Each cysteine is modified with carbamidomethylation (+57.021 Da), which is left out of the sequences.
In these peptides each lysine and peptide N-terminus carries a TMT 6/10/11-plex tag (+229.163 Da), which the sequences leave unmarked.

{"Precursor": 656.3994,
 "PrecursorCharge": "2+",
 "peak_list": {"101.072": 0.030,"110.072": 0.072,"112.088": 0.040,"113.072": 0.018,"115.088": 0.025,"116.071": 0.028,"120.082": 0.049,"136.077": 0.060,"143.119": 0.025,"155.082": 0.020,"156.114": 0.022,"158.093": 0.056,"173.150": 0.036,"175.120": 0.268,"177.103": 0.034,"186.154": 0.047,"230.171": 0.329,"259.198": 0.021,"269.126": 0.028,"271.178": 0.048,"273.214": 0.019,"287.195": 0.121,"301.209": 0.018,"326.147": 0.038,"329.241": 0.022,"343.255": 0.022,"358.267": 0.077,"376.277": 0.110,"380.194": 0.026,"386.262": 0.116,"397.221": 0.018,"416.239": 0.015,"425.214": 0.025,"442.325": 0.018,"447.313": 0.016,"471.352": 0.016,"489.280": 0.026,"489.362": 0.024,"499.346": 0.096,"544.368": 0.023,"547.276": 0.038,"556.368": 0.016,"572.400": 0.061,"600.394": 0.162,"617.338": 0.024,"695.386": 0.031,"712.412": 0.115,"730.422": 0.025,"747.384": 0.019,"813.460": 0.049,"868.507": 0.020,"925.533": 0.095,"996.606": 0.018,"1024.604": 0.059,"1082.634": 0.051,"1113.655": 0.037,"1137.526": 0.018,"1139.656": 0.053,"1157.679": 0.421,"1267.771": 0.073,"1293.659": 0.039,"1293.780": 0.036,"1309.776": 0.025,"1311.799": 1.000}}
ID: GVLTPGNGVLR (almost certain)
Formula: C55[13C]4H103N16[15N]O16
Calculated monoisotopic mass: 1310.7873 Da
Intensity explained: 63%
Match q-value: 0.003
Source protein: Outer membrane protein assembly factor BamB (bamB, Q0K965)
Residues: 215-225
Specificity: one end was not made by the enzyme
Annotation:
* 112.088 = imm R-NH3
* 158.093 = y1-NH3
* 175.120 = y1
* 230.171 = tag ion
* 259.198 = a1
* 269.126 = PGN internal
* 271.178 = y2-NH3
* 287.195 = b1
* 326.147 = PGNG internal
* 358.267 = a2
* 386.262 = b2
* 425.214 = PGNGV internal
* 471.352 = a3
* 499.346 = b3
* 572.400 = a4
* 600.394 = b4
* 695.386 = y7-NH3
* 712.412 = y7
* 813.460 = y8
* 868.507 = b7
* 925.533 = b8
* 996.606 = a9
* 1024.604 = b9
* 1311.799 = prec

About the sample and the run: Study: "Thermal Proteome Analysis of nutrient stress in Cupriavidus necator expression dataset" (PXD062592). The sample is from Cupriavidus necator H16. The sample: strain: H16; material: cells. The digestion used trypsin. Spectrometer: Q Exactive. The peak lists were processed by MaxQuant, which moves fragments of known charge to their 1+ m/z.